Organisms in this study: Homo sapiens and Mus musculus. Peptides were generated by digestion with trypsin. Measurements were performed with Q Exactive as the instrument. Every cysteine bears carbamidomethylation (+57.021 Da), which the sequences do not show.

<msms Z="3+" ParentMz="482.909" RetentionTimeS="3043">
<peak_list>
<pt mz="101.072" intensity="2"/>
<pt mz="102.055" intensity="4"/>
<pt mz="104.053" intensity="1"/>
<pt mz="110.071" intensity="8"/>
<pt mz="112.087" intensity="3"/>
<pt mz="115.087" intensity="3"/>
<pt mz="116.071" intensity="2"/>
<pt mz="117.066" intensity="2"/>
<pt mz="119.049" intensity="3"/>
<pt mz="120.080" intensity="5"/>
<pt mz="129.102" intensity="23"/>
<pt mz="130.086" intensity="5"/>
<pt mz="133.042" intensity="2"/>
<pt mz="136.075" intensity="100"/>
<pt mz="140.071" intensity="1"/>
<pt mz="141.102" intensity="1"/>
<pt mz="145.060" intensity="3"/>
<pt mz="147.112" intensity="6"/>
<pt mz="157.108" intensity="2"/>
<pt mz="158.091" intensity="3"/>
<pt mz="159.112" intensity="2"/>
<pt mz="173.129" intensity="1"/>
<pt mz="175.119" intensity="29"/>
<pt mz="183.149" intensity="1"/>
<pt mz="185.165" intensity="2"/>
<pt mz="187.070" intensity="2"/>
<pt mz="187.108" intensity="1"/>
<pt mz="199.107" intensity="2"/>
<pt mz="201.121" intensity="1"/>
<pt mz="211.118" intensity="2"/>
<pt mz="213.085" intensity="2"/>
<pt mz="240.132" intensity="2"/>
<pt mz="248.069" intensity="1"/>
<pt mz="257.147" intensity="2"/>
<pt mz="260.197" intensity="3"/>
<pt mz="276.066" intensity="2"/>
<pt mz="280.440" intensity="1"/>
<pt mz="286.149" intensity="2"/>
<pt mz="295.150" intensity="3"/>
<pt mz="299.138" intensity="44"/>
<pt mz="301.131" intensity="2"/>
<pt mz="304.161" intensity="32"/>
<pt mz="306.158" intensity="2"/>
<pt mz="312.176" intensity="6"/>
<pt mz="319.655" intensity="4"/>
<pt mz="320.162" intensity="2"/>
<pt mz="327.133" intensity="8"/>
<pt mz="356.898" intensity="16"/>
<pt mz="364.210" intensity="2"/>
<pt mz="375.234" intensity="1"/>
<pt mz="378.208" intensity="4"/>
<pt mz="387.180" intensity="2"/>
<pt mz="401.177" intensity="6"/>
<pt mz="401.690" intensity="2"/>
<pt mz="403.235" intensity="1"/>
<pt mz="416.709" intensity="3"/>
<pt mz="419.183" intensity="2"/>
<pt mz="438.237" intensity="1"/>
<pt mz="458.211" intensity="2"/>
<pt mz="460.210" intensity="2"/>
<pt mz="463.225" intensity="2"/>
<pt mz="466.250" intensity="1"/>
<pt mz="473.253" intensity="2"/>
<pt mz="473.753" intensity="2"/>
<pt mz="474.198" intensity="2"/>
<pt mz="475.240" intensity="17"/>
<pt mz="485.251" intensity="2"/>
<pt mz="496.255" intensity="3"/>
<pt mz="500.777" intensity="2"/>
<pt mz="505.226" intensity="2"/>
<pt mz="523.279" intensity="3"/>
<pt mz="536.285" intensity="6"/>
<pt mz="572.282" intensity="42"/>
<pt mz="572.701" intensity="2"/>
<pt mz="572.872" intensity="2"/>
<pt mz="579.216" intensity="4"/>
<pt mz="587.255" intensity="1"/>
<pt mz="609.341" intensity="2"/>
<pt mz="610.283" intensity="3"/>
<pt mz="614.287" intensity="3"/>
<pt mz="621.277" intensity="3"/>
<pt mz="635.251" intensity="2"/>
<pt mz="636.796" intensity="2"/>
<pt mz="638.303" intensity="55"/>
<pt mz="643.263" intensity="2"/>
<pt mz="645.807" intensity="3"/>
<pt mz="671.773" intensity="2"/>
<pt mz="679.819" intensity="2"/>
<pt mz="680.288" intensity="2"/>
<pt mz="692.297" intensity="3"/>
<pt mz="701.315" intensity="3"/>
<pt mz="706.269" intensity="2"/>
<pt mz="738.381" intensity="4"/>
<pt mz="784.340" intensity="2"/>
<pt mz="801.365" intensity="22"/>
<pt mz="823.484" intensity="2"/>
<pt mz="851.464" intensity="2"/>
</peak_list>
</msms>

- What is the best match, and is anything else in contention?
  ARERLELCDER
Confidence: 99%

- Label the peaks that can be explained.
  * 175.119 = y1
* 304.161 = y2
* 419.183 = y3
* 579.216 = y4
* 692.297 = y5
* 610.283 = y9^2
* 257.147 = b4^2
* 378.208 = b6^2
* 572.282 = b9^2
* 636.796 = b10^2
* 157.108 = y1-H2O
* 158.091 = y1-NH3
* 286.149 = y2-H2O
* 401.177 = y3-H2O
* 679.819 = y10-NH3^2
* 211.118 = b2-NH3
* 496.255 = b4-NH3
* 609.341 = b5-NH3
* 738.381 = b6-NH3
* 851.464 = b7-NH3
* 102.055 = immonium E
* 112.087 = immonium R-NH3
* 133.042 = immonium C(cam)

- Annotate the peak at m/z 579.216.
  The ion y4 accounts for m/z 579.216: the last 4 residues (CDER), charge 1+.

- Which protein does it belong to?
  Cytochrome b-c1 complex subunit 6, mitochondrial (UQCRH, P07919, Homo sapiens), residues 46 to 56.